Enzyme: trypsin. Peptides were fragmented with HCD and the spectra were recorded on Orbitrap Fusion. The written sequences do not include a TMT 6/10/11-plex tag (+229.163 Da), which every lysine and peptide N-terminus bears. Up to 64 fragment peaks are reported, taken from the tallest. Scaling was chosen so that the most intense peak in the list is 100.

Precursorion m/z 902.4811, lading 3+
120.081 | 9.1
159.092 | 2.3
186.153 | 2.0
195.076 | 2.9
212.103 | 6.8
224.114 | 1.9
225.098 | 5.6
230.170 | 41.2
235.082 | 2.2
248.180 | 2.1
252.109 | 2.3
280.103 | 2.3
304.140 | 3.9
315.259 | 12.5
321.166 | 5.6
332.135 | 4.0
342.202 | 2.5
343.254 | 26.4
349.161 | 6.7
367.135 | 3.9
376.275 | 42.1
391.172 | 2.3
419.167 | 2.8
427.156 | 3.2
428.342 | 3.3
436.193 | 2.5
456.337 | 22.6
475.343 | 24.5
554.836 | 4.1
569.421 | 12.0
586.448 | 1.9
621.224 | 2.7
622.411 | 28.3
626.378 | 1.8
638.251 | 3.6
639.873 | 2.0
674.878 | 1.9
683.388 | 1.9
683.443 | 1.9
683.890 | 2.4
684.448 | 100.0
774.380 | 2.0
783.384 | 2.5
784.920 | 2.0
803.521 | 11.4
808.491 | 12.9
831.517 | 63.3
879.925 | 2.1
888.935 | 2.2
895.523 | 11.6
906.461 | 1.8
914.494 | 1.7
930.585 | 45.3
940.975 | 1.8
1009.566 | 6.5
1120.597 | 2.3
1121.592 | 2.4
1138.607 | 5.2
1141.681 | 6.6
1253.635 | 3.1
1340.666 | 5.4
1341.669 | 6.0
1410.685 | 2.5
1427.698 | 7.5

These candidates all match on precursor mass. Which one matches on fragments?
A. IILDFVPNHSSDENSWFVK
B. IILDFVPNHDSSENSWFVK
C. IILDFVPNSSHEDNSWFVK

Select A (IILDFVPNHSSDENSWFVK). b and y ions matched in the spectrum: 19 for A, 16 for B and 14 for C.

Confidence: 0.99
Annotated peaks: 120.081 F immonium, 159.092 W immonium, 212.103 internal PN, 224.114 internal NH-CO, 225.098 internal HS, 230.170 tag ion, 252.109 internal NH, 315.259 a1, 342.202 internal ILD, 343.254 b1, 349.161 internal PNH, 376.275 y1, 427.156 internal HSSD, 428.342 a2, 436.193 internal PNHS, 456.337 b2, 475.343 y2, 569.421 b3, 622.411 y3, 638.251 internal PNHSSD, 639.873 b9(2+), 674.878 b10-NH3(2+), 683.388 b10(2+), 683.890 b10(2+) iso1, 684.448 b4, 803.521 a5, 808.491 y4, 831.517 b5, 895.523 y5, 930.585 b6, 1009.566 y6, 1120.597 y7-H2O, 1121.592 y7-H2O iso1, 1138.607 y7, 1141.681 b8, 1253.635 y8, 1340.666 y9, 1341.669 y9 iso1, 1427.698 y10